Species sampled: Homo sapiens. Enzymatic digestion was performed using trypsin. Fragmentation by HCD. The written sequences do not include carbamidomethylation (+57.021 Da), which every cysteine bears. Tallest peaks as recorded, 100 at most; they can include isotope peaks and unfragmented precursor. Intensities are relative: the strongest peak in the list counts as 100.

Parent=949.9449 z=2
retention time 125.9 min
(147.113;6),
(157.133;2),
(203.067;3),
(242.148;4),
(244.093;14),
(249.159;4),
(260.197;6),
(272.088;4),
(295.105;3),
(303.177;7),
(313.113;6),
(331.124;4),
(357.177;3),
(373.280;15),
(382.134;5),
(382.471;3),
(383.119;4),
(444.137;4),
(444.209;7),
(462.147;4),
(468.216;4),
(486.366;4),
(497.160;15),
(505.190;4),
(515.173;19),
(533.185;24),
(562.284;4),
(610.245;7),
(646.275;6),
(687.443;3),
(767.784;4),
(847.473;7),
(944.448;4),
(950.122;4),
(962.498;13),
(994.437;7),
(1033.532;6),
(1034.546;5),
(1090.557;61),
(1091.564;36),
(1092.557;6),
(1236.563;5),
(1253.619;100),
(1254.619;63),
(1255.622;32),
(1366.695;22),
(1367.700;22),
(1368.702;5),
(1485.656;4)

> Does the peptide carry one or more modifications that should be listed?
Modified: yes (deamidation on N4).

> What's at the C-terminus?
K = lysine.

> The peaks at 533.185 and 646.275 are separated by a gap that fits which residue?
gap=113.090; residue=leucine or isoleucine (L/I); residue mass=113.084

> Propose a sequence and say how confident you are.
1. DSSN[Deamidated]GAIYGADCSNILLK, probability 0.99

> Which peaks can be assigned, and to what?
147.113 y1
203.067 b2
242.148 int GAI
244.093 int N[Deamidated]GA
260.197 y2
272.088 b3-H2O
331.124 int SN[Deamidated]GA
357.177 int N[Deamidated]GAI
373.280 y3
444.137 b5-H2O
462.147 b5
486.366 y4
505.190 a6
515.173 b6-H2O
533.185 b6
646.275 b7
687.443 y6
847.473 y7
962.498 y8
1033.532 y9
1090.557 y10
1091.564 y10 isotope
1253.619 y11
1254.619 y11 isotope
1255.622 y11 2nd isotope
1366.695 y12
1367.700 y12 isotope
1368.702 y12 2nd isotope

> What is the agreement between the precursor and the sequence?
The deviation from the calculated m/z of 949.9437 is +1.3 ppm.

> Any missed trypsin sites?
Zero.

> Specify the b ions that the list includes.
b2, b5, b6 and b7.

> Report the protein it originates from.
Serine-protein kinase ATM (ATM, Q13315), residues 130 to 147.